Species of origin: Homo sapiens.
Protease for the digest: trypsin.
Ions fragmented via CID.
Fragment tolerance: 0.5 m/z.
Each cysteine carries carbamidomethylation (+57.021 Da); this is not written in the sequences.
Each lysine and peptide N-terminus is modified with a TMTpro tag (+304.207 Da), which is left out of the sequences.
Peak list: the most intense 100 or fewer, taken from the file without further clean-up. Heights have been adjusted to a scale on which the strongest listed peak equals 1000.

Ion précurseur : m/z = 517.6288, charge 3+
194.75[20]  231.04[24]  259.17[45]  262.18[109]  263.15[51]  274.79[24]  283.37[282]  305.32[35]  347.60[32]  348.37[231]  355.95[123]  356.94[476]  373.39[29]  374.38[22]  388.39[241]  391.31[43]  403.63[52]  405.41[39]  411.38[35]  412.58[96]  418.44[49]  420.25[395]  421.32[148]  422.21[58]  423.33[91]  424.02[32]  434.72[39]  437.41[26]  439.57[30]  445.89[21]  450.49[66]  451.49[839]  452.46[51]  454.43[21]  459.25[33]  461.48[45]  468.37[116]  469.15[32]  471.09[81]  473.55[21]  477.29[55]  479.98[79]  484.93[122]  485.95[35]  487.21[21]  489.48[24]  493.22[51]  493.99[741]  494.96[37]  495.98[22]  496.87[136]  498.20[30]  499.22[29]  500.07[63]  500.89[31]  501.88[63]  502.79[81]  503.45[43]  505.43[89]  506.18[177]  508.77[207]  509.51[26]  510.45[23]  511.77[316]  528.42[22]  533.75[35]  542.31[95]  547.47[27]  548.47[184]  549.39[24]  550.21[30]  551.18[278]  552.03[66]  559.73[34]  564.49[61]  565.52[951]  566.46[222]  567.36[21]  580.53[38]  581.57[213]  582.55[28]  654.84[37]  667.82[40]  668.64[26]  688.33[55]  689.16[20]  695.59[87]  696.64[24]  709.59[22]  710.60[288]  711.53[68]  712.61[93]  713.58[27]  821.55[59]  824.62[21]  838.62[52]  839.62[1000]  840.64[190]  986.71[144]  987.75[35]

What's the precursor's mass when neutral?
1549.865 Da, calculated as (m/z − 1.00728) × 3.

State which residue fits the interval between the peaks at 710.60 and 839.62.
Gap: 129.02 | Match: glutamate (E) | Residue mass: 129.04

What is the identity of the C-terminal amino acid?
Lysine, written K.

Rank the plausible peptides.
YIEEFNK (0.99)

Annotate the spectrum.
451.49 (y1) | 565.52 (y2) | 283.37 (y2²⁺) | 712.61 (y3) | 356.94 (y3²⁺) | 468.37 (b1) | 581.57 (b2) | 710.60 (b3) | 355.95 (b3²⁺) | 839.62 (b4) | 420.25 (b4²⁺) | 986.71 (b5) | 493.99 (b5²⁺) | 551.18 (b6²⁺) | 547.47 (y2-H2O) | 548.47 (y2-NH3) | 695.59 (y3-NH3) | 412.58 (y4-H2O²⁺) | 484.93 (b5-H2O²⁺) | 511.77 (prec-H2O³⁺) | 452.46 (y1 13C) | 549.39 (y2-NH3 13C) | 566.46 (y2 13C) | 582.55 (b2 13C) | 696.64 (y3-NH3 13C) | 711.53 (b3 13C) | 713.58 (y3 13C) | 840.64 (b4 13C) | 987.75 (b5 13C)

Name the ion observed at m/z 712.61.
Ion: y3. m/z: 712.61. Corresponds to the last 3 residues (FNK), charge 1+.

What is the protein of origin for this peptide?
Microtubule cross-linking factor 1 (MTCL1, Q9Y4B5), residues 1427 to 1433.

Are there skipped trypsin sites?
Missed sites: 0.